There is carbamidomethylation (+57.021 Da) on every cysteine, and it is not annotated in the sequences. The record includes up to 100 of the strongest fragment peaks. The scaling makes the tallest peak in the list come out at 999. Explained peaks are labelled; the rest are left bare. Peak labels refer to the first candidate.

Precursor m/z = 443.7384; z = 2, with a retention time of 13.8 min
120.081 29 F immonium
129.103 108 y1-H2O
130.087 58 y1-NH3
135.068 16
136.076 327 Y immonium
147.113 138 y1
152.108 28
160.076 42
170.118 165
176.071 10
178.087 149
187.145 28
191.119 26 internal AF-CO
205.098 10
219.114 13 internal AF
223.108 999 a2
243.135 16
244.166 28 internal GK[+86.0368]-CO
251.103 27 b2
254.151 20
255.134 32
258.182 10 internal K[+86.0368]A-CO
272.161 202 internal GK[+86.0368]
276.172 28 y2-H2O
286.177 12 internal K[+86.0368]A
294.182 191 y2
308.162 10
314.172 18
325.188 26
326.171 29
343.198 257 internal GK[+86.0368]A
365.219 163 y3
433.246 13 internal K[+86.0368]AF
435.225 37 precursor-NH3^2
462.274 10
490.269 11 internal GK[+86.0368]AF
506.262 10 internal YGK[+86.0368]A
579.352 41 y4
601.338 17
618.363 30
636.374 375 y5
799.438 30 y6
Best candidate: SYGK[+86.0368]AFK
Estimated confidence: fairly high
Modified residues: hydroxyisobutyrylation on K4
Molecular formula: C42H63N9O12
Calculated mass: 885.4596 Da
Precursor mass error: +3.0 ppm
Cleavages seen: 6 of 6
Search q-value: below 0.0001
Neutral mass: 885.462 Da
Order taken from the database: none

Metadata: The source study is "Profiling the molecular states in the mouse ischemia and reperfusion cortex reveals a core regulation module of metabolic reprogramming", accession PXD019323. Taxonomy: Mus musculus. Protease: trypsin. Recorded with HCD fragmentation (instrument: Q Exactive Plus).